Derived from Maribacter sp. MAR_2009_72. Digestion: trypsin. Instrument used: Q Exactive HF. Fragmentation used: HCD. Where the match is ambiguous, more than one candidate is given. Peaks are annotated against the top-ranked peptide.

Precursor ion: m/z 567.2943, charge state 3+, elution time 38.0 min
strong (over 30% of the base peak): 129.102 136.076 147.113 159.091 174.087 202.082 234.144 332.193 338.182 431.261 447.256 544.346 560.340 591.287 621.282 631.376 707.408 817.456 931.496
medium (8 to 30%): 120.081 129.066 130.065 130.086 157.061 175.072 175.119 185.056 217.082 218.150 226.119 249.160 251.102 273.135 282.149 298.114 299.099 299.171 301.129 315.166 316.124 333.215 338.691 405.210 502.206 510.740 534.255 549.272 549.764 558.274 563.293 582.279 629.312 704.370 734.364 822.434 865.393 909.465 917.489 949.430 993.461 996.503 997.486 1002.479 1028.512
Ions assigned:
| m/z | ion |
|---|---|
| 129.07 | b2 |
| 129.10 | y1-H2O |
| 130.09 | y1-NH3 |
| 136.08 | Y immonium |
| 147.11 | y1 |
| 218.15 | y2 |
| 315.17 | y3-NH3 |
| 332.19 | y3 |
| 431.26 | y4 |
| 544.35 | y5 |
| 563.29 | a6 |
| 591.29 | b6 |
| 704.37 | b7 |
| 707.41 | y6 |
| 822.43 | y7 |
| 909.47 | y8 |
| 993.46 | b10 |
| 996.50 | y9 |
Candidates:
#1 GANKGYISSDYLVNAK	very high
PTMs: none | Bond coverage: 11 of 15 | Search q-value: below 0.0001 | Neutral mass: 1698.861 Da | Residues the ladder does not order: G1-A2, N3-Y6